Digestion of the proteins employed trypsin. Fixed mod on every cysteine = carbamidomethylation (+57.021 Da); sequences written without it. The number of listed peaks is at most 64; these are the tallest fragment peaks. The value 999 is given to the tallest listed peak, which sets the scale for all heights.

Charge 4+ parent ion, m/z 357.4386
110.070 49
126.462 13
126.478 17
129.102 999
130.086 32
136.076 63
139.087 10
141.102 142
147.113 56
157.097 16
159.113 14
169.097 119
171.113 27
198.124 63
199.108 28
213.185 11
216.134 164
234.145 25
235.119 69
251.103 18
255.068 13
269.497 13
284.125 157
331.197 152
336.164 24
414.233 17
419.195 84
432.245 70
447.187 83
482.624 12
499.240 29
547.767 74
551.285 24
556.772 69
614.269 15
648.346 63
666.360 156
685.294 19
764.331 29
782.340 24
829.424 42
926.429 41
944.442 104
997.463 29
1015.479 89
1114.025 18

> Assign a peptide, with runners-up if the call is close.
VSKPADYPHTPSK (99%)

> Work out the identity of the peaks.
y1: 147.113
y2: 234.145
y3: 331.197
y4: 432.245
y6: 666.360
y7: 829.424
y8: 944.442
y9: 1015.479
y10^2: 556.772
y1-H2O: 129.102
y1-NH3: 130.086
y2-H2O: 216.134
y3-H2O^2: 157.097
y4-H2O: 414.233
y5-H2O: 551.285
y6-H2O: 648.346
y8-H2O: 926.429
y9-H2O: 997.463
y9-H2O^2: 499.240
y10-H2O^2: 547.767
b2-H2O: 169.097
a2: 159.113
internal TP-CO: 171.113
internal TP: 199.108
internal PH: 235.119
internal PAD: 284.125
internal PHT: 336.164
internal PADY: 447.187
imm. H: 110.070
imm. Y: 136.076

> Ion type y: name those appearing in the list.
y1, y2, y3, y4, y6, y7, y8, y9 and y10.

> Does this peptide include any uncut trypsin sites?
No, none.

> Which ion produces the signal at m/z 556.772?
Ion: y10^2. m/z: 556.772. Corresponds to the last 10 residues (PADYPHTPSK), charge 2+.

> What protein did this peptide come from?
Dienelactone hydrolase domain-containing protein (SMACR_06577, A0A8S8ZXI1), residues 79 to 91.